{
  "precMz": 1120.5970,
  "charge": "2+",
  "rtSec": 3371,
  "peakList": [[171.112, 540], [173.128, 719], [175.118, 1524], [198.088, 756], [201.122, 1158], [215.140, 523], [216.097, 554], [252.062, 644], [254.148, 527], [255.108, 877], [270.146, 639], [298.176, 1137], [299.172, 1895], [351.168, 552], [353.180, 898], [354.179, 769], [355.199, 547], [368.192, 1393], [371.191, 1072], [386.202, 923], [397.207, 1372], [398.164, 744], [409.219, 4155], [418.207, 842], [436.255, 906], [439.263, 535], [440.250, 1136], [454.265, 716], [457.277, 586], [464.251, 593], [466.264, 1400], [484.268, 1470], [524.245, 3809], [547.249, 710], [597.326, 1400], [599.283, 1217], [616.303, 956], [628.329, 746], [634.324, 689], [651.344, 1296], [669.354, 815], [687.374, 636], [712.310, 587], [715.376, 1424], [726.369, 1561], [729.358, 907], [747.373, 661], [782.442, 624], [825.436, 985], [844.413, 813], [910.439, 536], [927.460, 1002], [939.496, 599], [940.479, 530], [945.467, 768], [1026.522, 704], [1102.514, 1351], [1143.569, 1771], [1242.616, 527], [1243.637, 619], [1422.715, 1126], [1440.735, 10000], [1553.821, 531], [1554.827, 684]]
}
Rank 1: LGQSVTTIPTVGFNVETVSYK
Confidence: very strong, 99%
Mods: none; Precursor mass error: +2.6 ppm; Precursor neutral mass: 2239.179 Da; Order not fixed by the main ion series: L1-G2, V5-T7, P9-V11, G12-N14, T17-V18, S19-K21
What each peak is:
397.21  y3
597.33  y5
726.37  y6
825.44  y7
1143.57  y10
1440.74  y13
1553.82  y14
171.11  b2
299.17  b3
386.20  b4
687.37  b7
1422.72  y13-H2O
1026.52  y19-H2O^2+
368.19  b4-H2O
669.35  b7-H2O
782.44  b8-H2O
298.18  int. PTV
355.20  int. PTVG
418.21  int. VGFN
1554.83  y14 13C

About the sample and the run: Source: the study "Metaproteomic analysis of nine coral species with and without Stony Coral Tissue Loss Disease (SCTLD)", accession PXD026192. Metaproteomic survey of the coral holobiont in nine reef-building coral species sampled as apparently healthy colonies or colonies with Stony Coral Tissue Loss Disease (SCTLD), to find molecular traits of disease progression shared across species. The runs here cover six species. Coral skeleton with tissue was lysed in 5% SDS by brushing and tip sonication, then reduced (DTT), alkylated (CAA) and trypsin-digested on micro S-traps; label-free bottom-up LC-MS/MS on an Orbitrap Fusion Lumos. Proteolysis: trypsin. Source instrument: Orbitrap Fusion Lumos.